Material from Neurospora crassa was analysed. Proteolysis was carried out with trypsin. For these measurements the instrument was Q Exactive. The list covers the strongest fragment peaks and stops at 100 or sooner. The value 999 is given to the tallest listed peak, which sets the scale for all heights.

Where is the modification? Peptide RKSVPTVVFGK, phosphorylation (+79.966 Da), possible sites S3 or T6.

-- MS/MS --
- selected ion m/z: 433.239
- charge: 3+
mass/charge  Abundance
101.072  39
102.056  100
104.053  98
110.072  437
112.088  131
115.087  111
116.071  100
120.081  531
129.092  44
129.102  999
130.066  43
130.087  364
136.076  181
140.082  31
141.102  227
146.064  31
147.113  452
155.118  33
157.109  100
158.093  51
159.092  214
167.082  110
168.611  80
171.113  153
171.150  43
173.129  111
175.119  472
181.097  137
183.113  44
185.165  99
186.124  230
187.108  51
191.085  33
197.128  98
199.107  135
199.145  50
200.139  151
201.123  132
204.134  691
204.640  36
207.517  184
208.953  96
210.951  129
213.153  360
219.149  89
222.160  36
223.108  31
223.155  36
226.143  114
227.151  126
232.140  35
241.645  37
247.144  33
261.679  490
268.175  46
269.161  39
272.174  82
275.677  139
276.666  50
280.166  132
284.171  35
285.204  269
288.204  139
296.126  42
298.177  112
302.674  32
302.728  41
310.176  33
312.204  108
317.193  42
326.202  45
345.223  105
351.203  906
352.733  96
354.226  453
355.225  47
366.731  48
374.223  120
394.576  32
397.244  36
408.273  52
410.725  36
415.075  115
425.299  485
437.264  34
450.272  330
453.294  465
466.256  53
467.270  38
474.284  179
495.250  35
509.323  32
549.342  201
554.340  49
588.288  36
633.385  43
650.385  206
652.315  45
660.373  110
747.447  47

Position of the modification: S3. Written out: RKS[+79.9663]VPTVVFGK. Looking at y7^2 at 374.223, y6 at 650.385 and y7 at 747.447, the match is with S3, not with T6.

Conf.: 99%
Annotation: y1-18 129.102; y3 351.203; y2 204.134; immonium F 120.081; b4-98 453.294; b3-98 354.226; y1 147.113; y1-17 130.087; y4 450.272; b2 285.204; y2-18 186.124; y6 650.385; y5 549.342; b5-98^2 275.677; internal VPT-18 280.166; immonium R-17 112.088; b4-98^2 227.151; y7^2 374.223; internal VPT 298.177; y2-17 187.108; y7 747.447; b2-17 268.175; b6-98^2 326.202; internal VPTV 397.244